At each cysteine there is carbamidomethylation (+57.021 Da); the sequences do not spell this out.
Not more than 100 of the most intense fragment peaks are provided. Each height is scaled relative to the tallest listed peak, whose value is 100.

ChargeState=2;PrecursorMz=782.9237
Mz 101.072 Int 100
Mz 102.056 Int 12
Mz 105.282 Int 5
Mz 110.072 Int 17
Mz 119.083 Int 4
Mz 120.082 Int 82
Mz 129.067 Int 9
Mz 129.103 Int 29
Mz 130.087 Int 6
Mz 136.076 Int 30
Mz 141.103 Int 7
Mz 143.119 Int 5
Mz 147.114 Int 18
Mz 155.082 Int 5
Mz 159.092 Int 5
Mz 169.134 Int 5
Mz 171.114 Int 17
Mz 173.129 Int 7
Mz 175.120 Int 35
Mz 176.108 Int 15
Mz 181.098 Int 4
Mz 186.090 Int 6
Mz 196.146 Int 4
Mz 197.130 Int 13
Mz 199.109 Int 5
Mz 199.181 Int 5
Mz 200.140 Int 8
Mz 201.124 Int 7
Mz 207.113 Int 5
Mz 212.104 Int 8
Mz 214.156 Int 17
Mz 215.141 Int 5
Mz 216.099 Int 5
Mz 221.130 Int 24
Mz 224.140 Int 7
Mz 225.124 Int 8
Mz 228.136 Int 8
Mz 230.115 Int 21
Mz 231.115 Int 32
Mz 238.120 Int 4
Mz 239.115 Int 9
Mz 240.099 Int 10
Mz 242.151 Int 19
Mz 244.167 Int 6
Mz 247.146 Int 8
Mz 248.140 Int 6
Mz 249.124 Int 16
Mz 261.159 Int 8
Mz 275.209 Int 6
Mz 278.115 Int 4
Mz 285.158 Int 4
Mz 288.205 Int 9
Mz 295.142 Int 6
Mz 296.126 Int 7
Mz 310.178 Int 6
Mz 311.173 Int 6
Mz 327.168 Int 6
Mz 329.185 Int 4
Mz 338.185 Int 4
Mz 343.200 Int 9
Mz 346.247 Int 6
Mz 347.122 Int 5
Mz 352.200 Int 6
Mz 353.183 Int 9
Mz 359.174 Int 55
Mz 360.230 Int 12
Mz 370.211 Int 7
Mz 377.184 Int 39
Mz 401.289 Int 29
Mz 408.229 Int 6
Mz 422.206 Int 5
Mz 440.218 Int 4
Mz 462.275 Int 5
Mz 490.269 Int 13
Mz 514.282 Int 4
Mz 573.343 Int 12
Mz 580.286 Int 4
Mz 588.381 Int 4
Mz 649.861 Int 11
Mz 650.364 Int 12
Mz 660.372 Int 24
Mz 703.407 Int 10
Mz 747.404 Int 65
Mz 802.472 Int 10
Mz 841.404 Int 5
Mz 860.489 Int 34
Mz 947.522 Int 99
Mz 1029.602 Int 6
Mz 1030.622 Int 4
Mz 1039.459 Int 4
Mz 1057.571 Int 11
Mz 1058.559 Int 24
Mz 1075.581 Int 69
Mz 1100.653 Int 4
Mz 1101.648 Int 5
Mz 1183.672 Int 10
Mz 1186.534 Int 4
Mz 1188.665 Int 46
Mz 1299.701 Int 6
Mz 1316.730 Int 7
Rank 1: FTQLQSLSSGDILR
Assignment confidence: 99%
PTMs: none
Chemical formula: C68H113N19O23
Theoretical neutral mass: 1563.8257 Da
Mass error: +4.6 ppm
Intensity explained: 67%
Cleavages seen: 11 of 13
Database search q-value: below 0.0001
Order not fixed by the main ion series: F1-T2, G10-D11
Explained peaks:
101.072  immonium Q
120.082  immonium F
173.129  int SL-CO
175.120  y1
201.124  int SL
212.104  int TQ-H2O
214.156  int QL-CO
216.099  int QS
221.130  a2
230.115  int TQ
231.115  b2-H2O
242.151  int QL
249.124  b2
288.205  y2
311.173  int LQS-H2O
329.185  int LQS
343.200  int TQL
347.122  int SSGD
359.174  b3-H2O
370.211  int QLQ
377.184  b3
401.289  y3
462.275  a4
490.269  b4
573.343  y5
649.861  y12-H2O²⁺
650.364  y12-H2O²⁺ iso1
660.372  y6
747.404  y7
860.489  y8
947.522  y9
1057.571  y10-H2O
1058.559  y10-NH3
1075.581  y10
1188.665  y11
1299.701  y12-NH3
1316.730  y12
Probably mixed in: LGGPTLESTEEQANLVDEIAKK (3+), giving y1 147.114, b2 171.114, b3 228.136, y2 275.209, y3 346.247, y6 703.407, y7 802.472, y9 1029.602

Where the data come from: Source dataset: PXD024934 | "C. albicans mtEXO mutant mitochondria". Sample species: Candida albicans. Conditions of this sample: material: isolated mitochondria; extract: FASP trypsin digest. The protease used was trypsin. Mass spectrometer LTQ Orbitrap Elite, fragmentation HCD.